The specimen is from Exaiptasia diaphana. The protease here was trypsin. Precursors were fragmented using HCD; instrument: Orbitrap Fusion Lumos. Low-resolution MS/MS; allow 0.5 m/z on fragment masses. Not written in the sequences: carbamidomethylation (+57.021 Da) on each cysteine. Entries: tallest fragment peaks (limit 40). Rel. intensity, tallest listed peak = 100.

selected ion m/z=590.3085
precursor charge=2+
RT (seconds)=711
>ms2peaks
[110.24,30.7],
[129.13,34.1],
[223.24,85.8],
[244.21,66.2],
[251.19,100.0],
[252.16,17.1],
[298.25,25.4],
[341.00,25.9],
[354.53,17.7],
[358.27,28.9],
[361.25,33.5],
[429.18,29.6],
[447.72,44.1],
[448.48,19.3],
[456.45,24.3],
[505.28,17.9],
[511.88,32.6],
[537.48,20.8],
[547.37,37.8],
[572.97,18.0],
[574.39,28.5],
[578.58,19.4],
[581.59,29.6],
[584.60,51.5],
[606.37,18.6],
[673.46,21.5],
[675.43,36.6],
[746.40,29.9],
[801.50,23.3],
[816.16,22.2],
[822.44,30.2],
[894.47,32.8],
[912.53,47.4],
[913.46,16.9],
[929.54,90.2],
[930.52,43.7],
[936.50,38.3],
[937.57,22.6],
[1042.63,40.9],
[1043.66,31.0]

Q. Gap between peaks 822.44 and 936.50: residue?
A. Observed 114.06, residue mass 114.04, matched to asparagine (N).

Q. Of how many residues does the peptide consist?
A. Length: 10 residues.

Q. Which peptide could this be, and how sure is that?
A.
#1 HLQQVTDNPK (confidence 99%)

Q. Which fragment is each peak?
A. 244.21 -> y2; 358.27 -> y3; 574.39 -> y5; 673.46 -> y6; 801.50 -> y7; 929.54 -> y8; 1042.63 -> y9; 251.19 -> b2; 606.37 -> b5; 354.53 -> b6(2+); 822.44 -> b7; 936.50 -> b8; 129.13 -> y1-H2O; 456.45 -> y8-H2O(2+); 361.25 -> b3-H2O; 223.24 -> a2; 581.59 -> parent-H2O(2+); 930.52 -> y8 13C; 937.57 -> b8 13C; 1043.66 -> y9 13C

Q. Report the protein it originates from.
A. Uncharacterized protein (A0A913YK56), residues 8317 to 8326.

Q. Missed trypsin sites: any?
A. No site was missed.